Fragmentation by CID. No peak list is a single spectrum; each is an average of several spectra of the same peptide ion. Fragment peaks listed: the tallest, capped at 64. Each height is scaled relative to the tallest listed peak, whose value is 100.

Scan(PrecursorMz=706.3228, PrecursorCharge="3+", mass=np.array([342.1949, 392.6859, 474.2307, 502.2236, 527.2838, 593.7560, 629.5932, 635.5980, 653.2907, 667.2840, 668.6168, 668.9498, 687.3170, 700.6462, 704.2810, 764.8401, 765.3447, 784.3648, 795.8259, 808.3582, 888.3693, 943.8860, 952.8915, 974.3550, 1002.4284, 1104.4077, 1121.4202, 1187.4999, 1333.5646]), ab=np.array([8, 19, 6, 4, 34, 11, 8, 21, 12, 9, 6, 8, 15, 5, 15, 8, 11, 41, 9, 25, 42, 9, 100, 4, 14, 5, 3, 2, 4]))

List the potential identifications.
LVEC(cam)SDPNRDFPC(cam)PPASR (0.99)

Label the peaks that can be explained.
342.1949: b3, 392.6859: y7++, 474.2307: a4, 502.2236: b4, 527.2838: y5, 593.7560: b10++, 635.5980: y16+++, 667.2840: b11++, 668.6168: y17+++, 668.9498: y17+++ iso1, 687.3170: y6, 700.6462: parent-NH3+++, 704.2810: b6, 764.8401: y13++, 765.3447: y13++ iso1, 784.3648: y7, 795.8259: b13++, 808.3582: y14++, 888.3693: y15++, 943.8860: y16-H2O++, 952.8915: y16++, 1002.4284: y17++, 1333.5646: b11